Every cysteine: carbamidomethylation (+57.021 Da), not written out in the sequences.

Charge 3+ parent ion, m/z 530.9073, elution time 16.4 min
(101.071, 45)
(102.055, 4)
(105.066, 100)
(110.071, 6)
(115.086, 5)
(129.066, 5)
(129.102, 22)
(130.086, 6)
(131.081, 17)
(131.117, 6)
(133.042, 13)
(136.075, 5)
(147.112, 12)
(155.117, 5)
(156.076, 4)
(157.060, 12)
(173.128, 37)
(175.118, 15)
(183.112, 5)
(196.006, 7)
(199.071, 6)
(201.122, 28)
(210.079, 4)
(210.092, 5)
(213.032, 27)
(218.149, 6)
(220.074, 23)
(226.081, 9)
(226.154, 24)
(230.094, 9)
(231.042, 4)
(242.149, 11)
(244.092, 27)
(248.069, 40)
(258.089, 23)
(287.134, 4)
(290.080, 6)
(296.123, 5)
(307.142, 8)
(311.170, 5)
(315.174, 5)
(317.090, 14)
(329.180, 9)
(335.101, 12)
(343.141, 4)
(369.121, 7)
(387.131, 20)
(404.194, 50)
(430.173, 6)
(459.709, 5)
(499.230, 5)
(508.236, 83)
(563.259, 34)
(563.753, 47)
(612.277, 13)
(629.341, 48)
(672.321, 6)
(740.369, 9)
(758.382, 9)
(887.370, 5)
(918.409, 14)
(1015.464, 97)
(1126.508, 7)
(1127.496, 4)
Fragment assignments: y1 +K = 147.112, y2 +C = 307.142, y3 +P = 404.194, y5 +PK = 629.341, y5(2+) = 315.174, y6 +E = 758.382, y7 +C = 918.409, y7(2+) = 459.709, y8 +P = 1015.464, y8(2+) = 508.236, y11(2+) +SLQ = 672.321, b2 +SC = 248.069, b3 +S = 335.101, y1-H2O = 129.102, y1-NH3 = 130.086, y6-H2O = 740.369, y8-H2O(2+) = 499.230, y9-H2O(2+) = 563.259, y9-NH3(2+) = 563.753, b3-H2O = 317.090, b4-H2O = 430.173, a2 = 220.074, internal SL-CO = 173.128, internal SL-H2O = 183.112, internal SL = 201.122, internal PK = 226.154, internal PC-CO = 230.094, internal LQ = 242.149, internal PC = 258.089, internal CE = 290.080, internal SLQ-H2O = 311.170, internal SLQ = 329.180, internal PCE-H2O = 369.121, internal PCE = 387.131, internal PCEPK = 612.277, immonium Q = 101.071, immonium E = 102.055, immonium C(cam) = 133.042
Top candidate: SCSLQPCEPKPCK
Match probability: 99%
Chemical formula: C64H107N19O22S3 | Theoretical neutral mass: 1589.7000 Da | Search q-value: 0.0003 | Protein: Coadhesin-like (LOC116291854, A0A6P8HJ95) | Order taken from the database: S1-C2, L4-Q5, P9-K10

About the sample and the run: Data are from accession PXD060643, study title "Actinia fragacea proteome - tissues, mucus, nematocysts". The sample is from Actinia fragacea. Experimental condition: extract: SDT buffer protein extract, trypsin digest. Protease for the digest: trypsin. The mass spectrometer was Q Exactive HF.